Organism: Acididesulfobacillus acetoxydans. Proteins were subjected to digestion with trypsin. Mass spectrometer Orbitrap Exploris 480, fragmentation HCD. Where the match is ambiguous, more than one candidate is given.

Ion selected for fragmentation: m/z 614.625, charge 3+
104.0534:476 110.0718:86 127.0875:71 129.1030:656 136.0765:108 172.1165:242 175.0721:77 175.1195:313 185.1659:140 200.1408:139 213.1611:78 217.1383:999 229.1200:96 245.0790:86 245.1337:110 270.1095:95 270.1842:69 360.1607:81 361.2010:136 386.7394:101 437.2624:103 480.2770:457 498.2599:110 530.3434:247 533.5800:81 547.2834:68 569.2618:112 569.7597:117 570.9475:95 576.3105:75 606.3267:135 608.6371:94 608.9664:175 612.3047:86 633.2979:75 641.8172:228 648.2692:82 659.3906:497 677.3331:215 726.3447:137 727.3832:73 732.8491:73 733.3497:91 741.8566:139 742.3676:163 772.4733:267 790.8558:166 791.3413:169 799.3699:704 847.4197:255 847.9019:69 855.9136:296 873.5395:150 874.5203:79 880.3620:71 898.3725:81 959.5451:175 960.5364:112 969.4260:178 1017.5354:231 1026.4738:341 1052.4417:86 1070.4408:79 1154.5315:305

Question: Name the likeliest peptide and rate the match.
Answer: MLDEAKQGGWNNHWR, 0.99

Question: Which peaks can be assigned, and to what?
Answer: 104.0534 imm M, 110.0718 imm H, 175.1195 y1, 200.1408 internal AK, 217.1383 a2, 229.1200 internal LD, 245.0790 internal DE, 245.1337 b2, 360.1607 b3, 361.2010 y2, 498.2599 y3, 569.2618 y9-NH3 2+, 569.7597 y9-NH3 2+ iso1, 570.9475 y14 3+, 612.3047 y4, 633.2979 y10-NH3 2+, 641.8172 y10 2+, 677.3331 y11 2+, 726.3447 y5, 732.8491 y12-H2O 2+, 733.3497 y12-NH3 2+, 741.8566 y12 2+, 790.8558 y13-NH3 2+, 799.3699 y13 2+, 855.9136 y14 2+, 1026.4738 y8, 1154.5315 y9